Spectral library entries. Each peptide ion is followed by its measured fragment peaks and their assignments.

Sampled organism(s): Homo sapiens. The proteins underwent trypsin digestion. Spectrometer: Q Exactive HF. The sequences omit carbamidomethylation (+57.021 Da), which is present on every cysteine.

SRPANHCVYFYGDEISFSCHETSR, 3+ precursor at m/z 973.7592
(227.114 : 9) b2-NH3,(244.141 : 9) b2,(262.152 : 5) y2,(363.199 : 12) y3,(366.680 : 6)
(398.186 : 5),(412.183 : 18) b7++,(416.215 : 7),(447.721 : 6),(461.719 : 27) b8++
(465.163 : 4) internal YGDE,(492.240 : 13) y4,(526.273 : 7) b5,(529.256 : 9),(543.251 : 35) b9++
(555.735 : 12) y9++,(602.787 : 12),(616.786 : 27) b10++,(629.299 : 14) y5,(663.332 : 14) b6
(676.800 : 7) y11++,(684.320 : 9),(698.314 : 13) b11++,(726.827 : 6) b12++,(784.340 : 24) b13++
(789.330 : 16) y6,(823.359 : 7) b7,(834.868 : 6),(835.360 : 7),(840.350 : 5) b14-NH3++
(844.355 : 5) y14++,(848.861 : 51) b14++,(876.364 : 40) y7,(891.907 : 5),(894.434 : 5) a8
(905.401 : 14) b15++,(918.389 : 5),(922.431 : 22) b8,(939.918 : 9) b16-H2O++,(948.919 : 7) b16++
(967.755 : 6) p-H2O+++,(999.429 : 5) y16++,(1023.431 : 38) y8,(1025.425 : 6),(1085.494 : 19) b9
(1092.451 : 5) y9-H2O,(1110.463 : 100) y9,(1223.546 : 29) y10,(1232.563 : 17) b10,(1339.075 : 7)
(1352.590 : 16) y11,(1395.611 : 7),(1396.640 : 7),(1467.616 : 12) y12,(1524.639 : 43) y13
(1567.671 : 12) b13,(1687.701 : 23) y14,(1696.710 : 9) b14,(1698.706 : 6),(1809.783 : 5)
(1810.774 : 6),(1834.777 : 14) y15,(1835.753 : 10),(1997.829 : 8) y16
ID confidence: almost certain